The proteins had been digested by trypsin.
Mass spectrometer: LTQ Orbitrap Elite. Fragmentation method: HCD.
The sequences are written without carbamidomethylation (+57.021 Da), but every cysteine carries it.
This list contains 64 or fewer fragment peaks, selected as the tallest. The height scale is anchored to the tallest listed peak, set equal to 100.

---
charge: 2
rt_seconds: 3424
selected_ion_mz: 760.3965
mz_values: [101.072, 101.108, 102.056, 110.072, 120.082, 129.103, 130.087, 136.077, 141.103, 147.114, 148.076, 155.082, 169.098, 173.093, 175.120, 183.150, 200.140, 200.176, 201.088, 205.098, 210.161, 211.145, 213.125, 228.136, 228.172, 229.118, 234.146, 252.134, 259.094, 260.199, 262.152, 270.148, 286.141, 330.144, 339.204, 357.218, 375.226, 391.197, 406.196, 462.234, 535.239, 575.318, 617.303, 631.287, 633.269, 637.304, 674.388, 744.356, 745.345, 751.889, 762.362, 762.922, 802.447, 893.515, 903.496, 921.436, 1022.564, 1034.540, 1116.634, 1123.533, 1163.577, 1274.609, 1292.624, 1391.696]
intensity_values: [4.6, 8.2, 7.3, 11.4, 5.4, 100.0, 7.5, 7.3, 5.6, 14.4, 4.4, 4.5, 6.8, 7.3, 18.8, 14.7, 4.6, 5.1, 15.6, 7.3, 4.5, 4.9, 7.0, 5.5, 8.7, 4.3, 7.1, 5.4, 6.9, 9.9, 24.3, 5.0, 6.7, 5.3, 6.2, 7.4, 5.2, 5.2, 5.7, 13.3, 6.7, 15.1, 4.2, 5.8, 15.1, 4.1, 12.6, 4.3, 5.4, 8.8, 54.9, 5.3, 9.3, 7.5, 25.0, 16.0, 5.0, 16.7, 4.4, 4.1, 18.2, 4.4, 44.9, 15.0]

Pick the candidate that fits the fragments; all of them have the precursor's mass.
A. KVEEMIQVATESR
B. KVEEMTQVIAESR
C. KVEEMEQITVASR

Choose B, KVEEMTQVIAESR.

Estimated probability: 99%
Interpreted peaks:
ion	m/z
imm. Q	101.072
a1	101.108
imm. E	102.056
y1	175.120
a2	200.176
b2-H2O	210.161
b2-NH3	211.145
b2	228.172
y2	262.152
b3-H2O	339.204
b3	357.218
y3	391.197
y4	462.234
y5	575.318
b5	617.303
y6	674.388
precursor-NH3++	751.889
y7	802.447
y8	903.496
y9	1034.540
y10	1163.577
y11-H2O	1274.609
y11	1292.624
y12	1391.696